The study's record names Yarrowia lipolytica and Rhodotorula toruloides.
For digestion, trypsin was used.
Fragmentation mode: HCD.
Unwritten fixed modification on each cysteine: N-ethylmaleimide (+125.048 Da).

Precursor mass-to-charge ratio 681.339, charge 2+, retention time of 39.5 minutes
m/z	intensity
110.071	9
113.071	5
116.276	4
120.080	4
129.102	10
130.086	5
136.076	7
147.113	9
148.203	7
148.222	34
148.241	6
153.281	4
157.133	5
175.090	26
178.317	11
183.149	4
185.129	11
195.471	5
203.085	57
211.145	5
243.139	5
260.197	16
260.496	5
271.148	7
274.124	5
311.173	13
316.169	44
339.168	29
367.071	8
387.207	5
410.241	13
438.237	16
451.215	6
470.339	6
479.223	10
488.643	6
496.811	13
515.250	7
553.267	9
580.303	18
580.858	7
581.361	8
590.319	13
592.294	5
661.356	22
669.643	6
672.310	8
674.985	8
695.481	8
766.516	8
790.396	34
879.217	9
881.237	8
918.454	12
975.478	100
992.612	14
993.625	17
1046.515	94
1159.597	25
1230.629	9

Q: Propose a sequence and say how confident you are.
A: MALAGQEASQDLK (prob. 0.99)

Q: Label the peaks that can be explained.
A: y9 = 975.478 | y10 = 1046.515 | b2 = 203.085 | b3 = 316.169 | y7 = 790.396 | a2 = 175.090 | y11 = 1159.597 | y6 = 661.356 | y11^2 = 580.303 | y2 = 260.197 | y5 = 590.319 | y8 = 918.454 | int AL = 185.129 | y1-H2O = 129.102 | y1 = 147.113 | y12 = 1230.629 | y10-NH3^2 = 515.250 | y8-NH3^2 = 451.215 | b4 = 387.207 | y1-NH3 = 130.086 | int AL-CO = 157.133

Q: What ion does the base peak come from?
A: The signal at m/z 975.478 corresponds to y9, namely the last 9 residues (GQEASQDLK), charge 1+.

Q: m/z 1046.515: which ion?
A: m/z 1046.515: y10, the last 10 residues (AGQEASQDLK), charge 1+.